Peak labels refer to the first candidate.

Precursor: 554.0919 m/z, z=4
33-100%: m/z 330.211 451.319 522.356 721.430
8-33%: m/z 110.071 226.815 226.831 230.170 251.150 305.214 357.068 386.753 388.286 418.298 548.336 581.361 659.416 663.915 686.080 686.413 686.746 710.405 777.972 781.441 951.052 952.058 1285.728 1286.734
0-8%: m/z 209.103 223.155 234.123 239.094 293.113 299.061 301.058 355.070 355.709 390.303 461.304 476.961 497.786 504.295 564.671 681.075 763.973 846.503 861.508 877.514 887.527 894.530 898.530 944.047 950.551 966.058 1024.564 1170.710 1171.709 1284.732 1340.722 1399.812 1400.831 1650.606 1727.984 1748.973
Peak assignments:
- 451.319: y1 +K(+304.21)
- 522.356: y2 +A
- 659.416: y3 +H
- 330.211: y3^2+
- 386.753: y4^2+ +L
- 887.527: y5 +D
- 898.530: y10^2+
- 418.298: b1 +(+304.21)-I
- 581.361: b2 +Y
- 710.405: b3 +E
- 781.441: b4 +A
- 894.530: b5 +I
- 663.915: b6^2+ +K(+304.21)
- 721.430: b7^2+ +D
- 777.972: b8^2+ +L
- 846.503: b9^2+ +H
- 564.671: b9^3+
- 390.303: a1
- 209.103: int(HA)
- 223.155: int(LH-CO)
- 251.150: int(LH)
- 293.113: int(YE)
- 548.336: int(K(+304.21)D)
- 110.071: immonium H
- 305.214: intact tag
Proposed sequence: (+304.21)-IYEAIK(+304.21)DLHAK(+304.21)
ID confidence: firm, 99%
Elemental formula: C84[13C]21H172N18[15N]6O26
Theoretical neutral mass: 2212.3401 Da
Precursor error: -0.7 ppm
Matched intensity: 68%
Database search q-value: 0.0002
Protein: Replicative DNA helicase (dnaB, Q6MRN7)
Location: 47-57
Protein's organism: Bdellovibrio bacteriovorus
Order not fixed by the main ion series: none

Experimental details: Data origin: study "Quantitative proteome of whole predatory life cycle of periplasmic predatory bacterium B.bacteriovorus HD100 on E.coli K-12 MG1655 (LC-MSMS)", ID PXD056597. The sample material stems from Bdellovibrio bacteriovorus HD100. Sample conditions: strain: HD100 and K-12 MG1655; material: cell pellet; genotype: wild type; medium: Ca/HEPES buffer. The digestion used trypsin. Analysis was carried out on Orbitrap Fusion Lumos.